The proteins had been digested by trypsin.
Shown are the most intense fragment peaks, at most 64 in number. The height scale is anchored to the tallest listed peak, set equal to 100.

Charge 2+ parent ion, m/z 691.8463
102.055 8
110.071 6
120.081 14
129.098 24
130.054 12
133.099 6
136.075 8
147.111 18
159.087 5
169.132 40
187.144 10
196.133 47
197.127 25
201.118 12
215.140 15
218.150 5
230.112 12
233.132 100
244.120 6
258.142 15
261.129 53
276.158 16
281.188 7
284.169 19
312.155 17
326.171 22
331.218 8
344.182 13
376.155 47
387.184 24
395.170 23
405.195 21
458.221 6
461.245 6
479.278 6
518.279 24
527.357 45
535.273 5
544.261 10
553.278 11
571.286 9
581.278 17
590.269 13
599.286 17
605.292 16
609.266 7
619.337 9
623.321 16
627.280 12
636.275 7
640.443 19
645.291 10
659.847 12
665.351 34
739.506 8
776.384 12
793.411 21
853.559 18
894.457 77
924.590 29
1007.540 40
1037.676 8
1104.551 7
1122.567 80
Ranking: {"M(ox)LDITQFIEEK": "very high"}
Mods: oxidation on M1; Precursor mass error: -1.4 ppm; Intensity explained: 56%; Cleavages seen: 9 of 10; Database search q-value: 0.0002; Observed mass: 1381.678 Da; Residues the ladder does not order: M1-L2
Identified fragments: [(102.055, "imm(E)"), (120.081, "imm(F)"), (147.111, "y1"), (187.144, "int. IT-CO"), (197.127, "b2-CH4SO"), (215.140, "int. IT"), (230.112, "int. TQ"), (233.132, "a2"), (258.142, "y2-H2O"), (261.129, "b2"), (276.158, "y2"), (312.155, "b3-CH4SO"), (376.155, "b3"), (387.184, "y3-H2O"), (405.195, "y3"), (518.279, "y4"), (553.278, "y9-NH3^2+"), (659.847, "p-CH4SO^2+"), (665.351, "y5"), (776.384, "y6-NH3"), (793.411, "y6"), (894.457, "y7"), (1007.540, "y8"), (1104.551, "y9-H2O"), (1122.567, "y9")]